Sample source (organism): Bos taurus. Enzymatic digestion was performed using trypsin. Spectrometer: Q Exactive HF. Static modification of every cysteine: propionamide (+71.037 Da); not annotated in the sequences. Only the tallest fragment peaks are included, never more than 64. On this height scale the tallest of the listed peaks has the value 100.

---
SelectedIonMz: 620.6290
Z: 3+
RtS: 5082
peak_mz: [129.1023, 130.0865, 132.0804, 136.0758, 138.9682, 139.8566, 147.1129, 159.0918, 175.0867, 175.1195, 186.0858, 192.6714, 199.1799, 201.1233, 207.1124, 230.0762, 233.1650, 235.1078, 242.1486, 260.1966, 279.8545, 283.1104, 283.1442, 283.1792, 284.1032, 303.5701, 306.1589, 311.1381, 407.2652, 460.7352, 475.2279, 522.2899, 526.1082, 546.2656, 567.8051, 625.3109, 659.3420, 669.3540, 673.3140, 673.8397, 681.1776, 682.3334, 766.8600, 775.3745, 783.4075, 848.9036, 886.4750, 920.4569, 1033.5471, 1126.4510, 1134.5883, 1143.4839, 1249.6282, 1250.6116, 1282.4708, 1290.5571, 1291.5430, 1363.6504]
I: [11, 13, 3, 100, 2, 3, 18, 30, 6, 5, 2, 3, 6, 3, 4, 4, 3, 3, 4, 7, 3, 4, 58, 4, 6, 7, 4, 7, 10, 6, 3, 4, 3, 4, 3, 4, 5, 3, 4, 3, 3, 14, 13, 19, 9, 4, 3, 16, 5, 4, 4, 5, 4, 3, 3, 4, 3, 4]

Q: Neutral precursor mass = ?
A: The expression (m/z − 1.00728) × 3 evaluates to 1858.865 Da.

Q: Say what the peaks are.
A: 147.1129 y1; 260.1966 y2; 407.2652 y3; 522.2899 y4; 669.3540 y5; 783.4075 y6; 920.4569 y7; 460.7352 y7(2+); 1033.5471 y8; 1134.5883 y9; 567.8051 y9(2+); 1249.6282 y10; 625.3109 y10(2+); 1363.6504 y11; 682.3334 y11(2+); 775.3745 y12(2+); 848.9036 y13(2+); 311.1381 b2; 129.1023 y1-H2O; 130.0865 y1-NH3; 766.8600 y12-NH3(2+); 283.1442 a2; 230.0762 ND internal; 136.0758 imm Y; 159.0918 imm W

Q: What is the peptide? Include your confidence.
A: YFWNDTLHNFDFLK
Estimated confidence: confident, 99%

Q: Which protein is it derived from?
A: Polyamine-transporting ATPase 13A3 (ATP13A3, E1BG26), residues 147 to 160.

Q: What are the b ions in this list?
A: b2.

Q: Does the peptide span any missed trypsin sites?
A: Missed cleavages: none.